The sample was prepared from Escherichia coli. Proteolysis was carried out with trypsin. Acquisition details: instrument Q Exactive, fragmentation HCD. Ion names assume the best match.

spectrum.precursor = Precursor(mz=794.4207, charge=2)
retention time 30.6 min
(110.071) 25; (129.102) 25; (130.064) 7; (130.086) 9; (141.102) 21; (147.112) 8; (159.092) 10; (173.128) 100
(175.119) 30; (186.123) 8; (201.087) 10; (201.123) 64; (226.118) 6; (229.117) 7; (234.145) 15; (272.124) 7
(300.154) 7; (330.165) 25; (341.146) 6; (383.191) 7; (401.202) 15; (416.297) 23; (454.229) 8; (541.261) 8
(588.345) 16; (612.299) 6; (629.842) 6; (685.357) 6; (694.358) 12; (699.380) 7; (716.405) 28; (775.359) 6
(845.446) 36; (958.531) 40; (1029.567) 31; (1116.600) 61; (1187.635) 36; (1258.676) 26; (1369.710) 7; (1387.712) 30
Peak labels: y1 +R = 175.12, y3 +LK = 416.30, y5 +GD = 588.35, y6 +Q = 716.41, y7 +E = 845.45, y8 +L = 958.53, y9 +A = 1029.57, y10 +S = 1116.60, y11 +A = 1187.64, y12 +A = 1258.68, y12++ = 629.84, y13 +E = 1387.71, y13++ = 694.36, b2 +TV = 201.12, b3 +E = 330.17, b4 +A = 401.20, y6-NH3 = 699.38, y13-H2O = 1369.71, y13-H2O++ = 685.36, b4-H2O = 383.19, b5-H2O = 454.23, b6-H2O = 541.26, b7-H2O = 612.30, a2 = 173.13, internal-EA = 201.09, internal-VE = 229.12, internal-EAA = 272.12, internal-VEA = 300.15
Best match: TVEAASALEQGDLKR
Conf.: 99%
Molecular formula: C66H114N20O25; Precursor mass error: +0.3 ppm; Share of listed intensity explained: 82%; Backbone bonds with an ion: 11 of 14; Precursor neutral mass: 1586.827 Da; Residues whose order the peaks leave open: T1-V2, G11-D12, L13-K14